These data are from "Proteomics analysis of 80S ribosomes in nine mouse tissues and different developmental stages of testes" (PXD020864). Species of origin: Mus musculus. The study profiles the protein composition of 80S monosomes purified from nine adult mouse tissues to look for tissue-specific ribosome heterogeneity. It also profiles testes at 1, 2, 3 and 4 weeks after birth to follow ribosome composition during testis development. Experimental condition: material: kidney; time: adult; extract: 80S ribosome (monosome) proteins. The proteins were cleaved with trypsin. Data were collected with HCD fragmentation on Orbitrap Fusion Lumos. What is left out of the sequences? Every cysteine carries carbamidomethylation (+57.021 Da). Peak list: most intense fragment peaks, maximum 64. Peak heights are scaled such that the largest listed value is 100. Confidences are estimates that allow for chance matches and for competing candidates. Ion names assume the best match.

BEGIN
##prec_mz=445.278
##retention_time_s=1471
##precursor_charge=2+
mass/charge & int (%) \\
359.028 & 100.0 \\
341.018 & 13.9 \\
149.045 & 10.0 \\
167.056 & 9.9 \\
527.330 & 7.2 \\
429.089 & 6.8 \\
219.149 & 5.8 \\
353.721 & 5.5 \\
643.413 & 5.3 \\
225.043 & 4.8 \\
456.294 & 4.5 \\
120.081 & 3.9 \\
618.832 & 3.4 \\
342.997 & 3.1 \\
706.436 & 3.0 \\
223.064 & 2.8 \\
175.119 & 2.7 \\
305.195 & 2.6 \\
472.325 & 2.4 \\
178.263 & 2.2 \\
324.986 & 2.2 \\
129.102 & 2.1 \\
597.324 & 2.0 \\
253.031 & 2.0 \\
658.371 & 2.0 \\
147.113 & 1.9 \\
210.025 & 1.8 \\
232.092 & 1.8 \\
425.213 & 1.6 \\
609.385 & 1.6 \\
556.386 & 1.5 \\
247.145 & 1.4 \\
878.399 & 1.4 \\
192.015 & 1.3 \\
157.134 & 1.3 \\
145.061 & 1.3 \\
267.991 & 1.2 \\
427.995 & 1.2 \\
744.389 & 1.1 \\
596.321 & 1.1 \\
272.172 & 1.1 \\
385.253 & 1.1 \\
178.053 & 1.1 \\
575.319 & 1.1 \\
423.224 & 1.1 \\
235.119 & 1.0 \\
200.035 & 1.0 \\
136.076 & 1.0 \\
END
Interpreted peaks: 120.081 is F immonium; 129.102 is y1-H2O; 147.113 is y1; 219.149 is a2; 247.145 is b2; 556.386 is y5; 643.413 is y6
Best candidate: FVSPLAKK
Match probability: 35%
Also possible: other (65%)